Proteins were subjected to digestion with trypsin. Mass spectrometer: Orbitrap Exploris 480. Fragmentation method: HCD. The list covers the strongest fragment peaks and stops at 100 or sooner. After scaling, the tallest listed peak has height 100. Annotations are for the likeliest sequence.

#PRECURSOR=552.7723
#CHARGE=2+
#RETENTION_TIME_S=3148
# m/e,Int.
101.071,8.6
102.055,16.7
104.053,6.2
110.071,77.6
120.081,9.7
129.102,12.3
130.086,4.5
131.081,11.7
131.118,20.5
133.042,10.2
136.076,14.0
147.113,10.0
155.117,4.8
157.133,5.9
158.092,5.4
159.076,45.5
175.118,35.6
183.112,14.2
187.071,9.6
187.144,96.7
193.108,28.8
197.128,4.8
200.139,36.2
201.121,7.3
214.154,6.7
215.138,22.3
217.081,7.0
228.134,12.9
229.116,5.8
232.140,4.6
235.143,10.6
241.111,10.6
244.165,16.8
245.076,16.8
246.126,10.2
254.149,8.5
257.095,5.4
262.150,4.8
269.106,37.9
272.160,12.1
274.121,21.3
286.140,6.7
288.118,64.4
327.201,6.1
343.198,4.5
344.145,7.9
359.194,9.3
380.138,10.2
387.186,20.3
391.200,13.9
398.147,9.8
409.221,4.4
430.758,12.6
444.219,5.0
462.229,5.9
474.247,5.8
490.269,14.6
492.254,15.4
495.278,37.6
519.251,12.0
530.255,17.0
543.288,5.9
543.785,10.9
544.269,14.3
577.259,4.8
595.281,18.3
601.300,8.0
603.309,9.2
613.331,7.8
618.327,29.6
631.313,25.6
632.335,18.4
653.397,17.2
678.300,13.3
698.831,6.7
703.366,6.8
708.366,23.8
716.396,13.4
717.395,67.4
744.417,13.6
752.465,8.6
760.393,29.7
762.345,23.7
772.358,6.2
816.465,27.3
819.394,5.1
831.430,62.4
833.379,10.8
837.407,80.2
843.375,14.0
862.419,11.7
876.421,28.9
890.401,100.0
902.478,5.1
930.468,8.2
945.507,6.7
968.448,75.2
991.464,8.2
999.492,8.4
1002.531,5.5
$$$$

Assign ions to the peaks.
175.118 (y1) | 530.255 (y4) | 762.345 (y6) | 833.379 (y7) | 890.401 (y8) | 215.138 (b2) | 272.160 (b3) | 343.198 (b4) | 158.092 (y1-NH3) | 197.128 (b2-H2O) | 254.149 (b3-H2O) | 187.144 (a2) | 244.165 (a3) | 102.055 (E immonium) | 104.053 (M immonium)

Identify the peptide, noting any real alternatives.
TLGAMTPEER (confident, 99%)
Likely co-fragmented peptide: TGEVVQVM(ox)PK, 2+, precursor 552.29. Ions: 147.113 (y1) | 159.076 (b2) | 288.118 (b3) | 387.186 (b4) | 391.200 (y3) | 490.269 (y4) | 618.327 (y5) | 717.395 (y6) | 816.465 (y7) | 945.507 (y8) | 1002.531 (y9)